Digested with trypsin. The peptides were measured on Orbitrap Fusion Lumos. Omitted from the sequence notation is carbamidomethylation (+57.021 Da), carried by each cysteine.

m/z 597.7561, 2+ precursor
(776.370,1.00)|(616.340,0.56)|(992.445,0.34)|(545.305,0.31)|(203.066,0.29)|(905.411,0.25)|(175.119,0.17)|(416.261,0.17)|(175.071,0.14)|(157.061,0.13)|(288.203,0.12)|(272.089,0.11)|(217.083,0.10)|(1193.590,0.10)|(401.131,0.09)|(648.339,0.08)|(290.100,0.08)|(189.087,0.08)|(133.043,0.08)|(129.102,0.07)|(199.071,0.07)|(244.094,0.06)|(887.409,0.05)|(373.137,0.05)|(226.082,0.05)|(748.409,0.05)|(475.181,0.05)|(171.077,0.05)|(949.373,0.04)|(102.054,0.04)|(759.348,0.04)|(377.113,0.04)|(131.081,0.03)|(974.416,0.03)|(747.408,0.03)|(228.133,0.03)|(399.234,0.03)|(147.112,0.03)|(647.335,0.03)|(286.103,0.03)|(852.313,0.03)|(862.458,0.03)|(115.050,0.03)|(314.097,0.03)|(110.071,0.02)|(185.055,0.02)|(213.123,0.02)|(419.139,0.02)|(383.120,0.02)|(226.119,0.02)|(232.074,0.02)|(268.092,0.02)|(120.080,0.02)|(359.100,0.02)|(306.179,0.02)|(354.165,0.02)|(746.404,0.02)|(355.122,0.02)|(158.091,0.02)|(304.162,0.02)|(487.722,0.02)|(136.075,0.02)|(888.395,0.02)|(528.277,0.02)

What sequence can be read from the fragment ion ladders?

Given a precursor m/z of 597.7561 and a charge of 2+, the neutral mass equals 1193.498 Da.

The y ions, taken from the C-terminus, build up from water plus a proton (19.018):
y1 175.119: +156.101 = R
y2 288.203: +113.084 = L/I
y3 416.261: +128.058 = Q
y4 545.305: +129.044 = E
y5 616.340: +71.035 = A
y6 776.370: +160.030 = C(+57.02)
y7 905.411: +129.041 = E
y8 992.445: +87.034 = S
Delta mass, final y ion to intact peptide (MH+): 202.06 = a gap that fits A + M, or D + S (order open)

b series, read from the N-terminus, starting from a proton (1.007):
b2 203.066: +202.059 = a gap that fits A + M, or D + S (order open)
b3 290.100: +87.034 = S
b4 419.139: +129.039 = E

What the steps support is <gap 202.059>SECAEQLR; they leave the rest open. Any L could be I.

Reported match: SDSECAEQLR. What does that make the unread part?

202.059 Da is SD, whose residues add up to 202.059.
Calculated mass 1193.498 Da; observed 1193.498 Da.

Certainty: 99%
Annotation: 175.119: y1 | 288.203: y2 | 416.261: y3 | 545.305: y4 | 616.340: y5 | 776.370: y6 | 905.411: y7 | 992.445: y8 | 203.066: b2 | 290.100: b3 | 419.139: b4 | 158.091: y1-NH3 | 399.234: y3-NH3 | 528.277: y4-NH3 | 759.348: y6-NH3 | 887.409: y7-H2O | 888.395: y7-NH3 | 487.722: y8-H2O++ | 185.055: b2-H2O | 272.089: b3-H2O | 401.131: b4-H2O | 175.071: a2 | 189.087: internal SE-CO | 199.071: internal SE-H2O | 217.083: internal SE | 232.074: internal CA | 359.100: internal SEC-H2O | 377.113: internal SEC | 102.054: imm. E | 133.043: imm. C(cam)